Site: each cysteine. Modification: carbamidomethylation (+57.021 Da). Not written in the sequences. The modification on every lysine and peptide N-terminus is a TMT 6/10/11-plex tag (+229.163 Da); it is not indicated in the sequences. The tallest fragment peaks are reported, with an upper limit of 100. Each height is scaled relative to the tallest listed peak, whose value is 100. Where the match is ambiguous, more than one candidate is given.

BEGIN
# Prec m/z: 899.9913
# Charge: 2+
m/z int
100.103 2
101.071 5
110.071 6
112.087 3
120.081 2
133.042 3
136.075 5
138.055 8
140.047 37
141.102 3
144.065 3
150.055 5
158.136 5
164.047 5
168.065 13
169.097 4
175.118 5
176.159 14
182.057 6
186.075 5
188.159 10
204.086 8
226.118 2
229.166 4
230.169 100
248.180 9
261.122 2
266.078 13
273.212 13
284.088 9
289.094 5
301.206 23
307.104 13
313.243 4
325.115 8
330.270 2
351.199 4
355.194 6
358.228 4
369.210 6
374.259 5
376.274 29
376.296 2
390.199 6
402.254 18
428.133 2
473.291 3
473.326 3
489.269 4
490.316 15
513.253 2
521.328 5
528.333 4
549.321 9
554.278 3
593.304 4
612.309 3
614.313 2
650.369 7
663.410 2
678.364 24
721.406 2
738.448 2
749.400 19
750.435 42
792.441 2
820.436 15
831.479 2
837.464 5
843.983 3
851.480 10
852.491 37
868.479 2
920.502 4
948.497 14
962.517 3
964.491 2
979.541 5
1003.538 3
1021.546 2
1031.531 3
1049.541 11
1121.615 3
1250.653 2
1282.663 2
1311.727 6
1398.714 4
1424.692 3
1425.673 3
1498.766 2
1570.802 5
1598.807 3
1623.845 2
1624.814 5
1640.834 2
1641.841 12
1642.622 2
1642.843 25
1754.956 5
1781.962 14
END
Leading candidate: ATFEAAQTPYNK (0.99)
PTMs: only the fixed ones | Chemical formula: C76[13C]8H129N17[15N]2O24 | Matched intensity: 49% | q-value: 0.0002 | Source protein: protein-tyrosine-phosphatase (NEMVEDRAFT_v1g123777, A7SMI6) | Taxon: Nematostella vectensis
Marked peaks:
- 230.169: intact tag
- 750.435: y4
- 376.274: y1
- 678.364: b4
- 301.206: b1
- 749.400: b5
- 402.254: b2
- 490.316: y2
- 820.436: b6
- 948.497: b7
- 273.212: a1
- 1049.541: b8
- 851.480: y5
- 549.321: b3
- 650.369: a4
- 521.328: a3
- 374.259: a2
- 101.071: Q immonium
- 136.075: Y immonium
- 979.541: y6
- 920.502: a7
- 1121.615: y8
- 473.291: y2-NH3
- 962.517: y6-NH3
- 1031.531: b8-H2O
- 792.441: a6
- 120.081: F immonium
- 1021.546: a8
- 721.406: a5
- 1498.766: y11
- 1250.653: y9

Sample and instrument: The sample is from Nematostella vectensis. Sample details: material: decellularized mesoglea (extracellular matrix). Proteins were proteolysed with trypsin. The peptides were measured on Q Exactive.